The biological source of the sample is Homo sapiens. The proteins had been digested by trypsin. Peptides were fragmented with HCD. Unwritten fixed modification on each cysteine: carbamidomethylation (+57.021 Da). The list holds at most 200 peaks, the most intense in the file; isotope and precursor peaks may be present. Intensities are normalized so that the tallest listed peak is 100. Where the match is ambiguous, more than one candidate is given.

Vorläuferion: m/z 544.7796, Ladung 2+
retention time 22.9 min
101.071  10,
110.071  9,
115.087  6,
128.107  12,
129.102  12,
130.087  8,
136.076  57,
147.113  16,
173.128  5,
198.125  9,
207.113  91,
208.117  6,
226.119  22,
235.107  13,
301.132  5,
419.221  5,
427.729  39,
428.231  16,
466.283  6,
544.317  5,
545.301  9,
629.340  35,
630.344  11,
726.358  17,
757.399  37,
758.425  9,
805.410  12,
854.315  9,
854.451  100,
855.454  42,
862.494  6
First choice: AYPQYYRK [99%]
Elemental formula: C52H73N13O13
Share of listed intensity explained: 82%
Backbone bonds with an ion: 4 of 7
Protein match: Cell surface hyaluronidase CEMIP2 (CEMIP2, Q9UHN6)
Residues: 1170-1177
Species: Homo sapiens
Precursor neutral mass: 1087.545 Da
Peak assignments: y1 (147.113), y4 (629.340), y5 (757.399), y6 (854.451), y6(2+) (427.729), b2 (235.107), y1-18 (129.102), y1-17 (130.087), a2 (207.113), PQ-28 internal (198.125), PQ internal (226.119), imm Q (101.071), imm Y (136.076), a2 13C (208.117), y6(2+) 13C (428.231), y4 13C (630.344), y6 13C (855.454)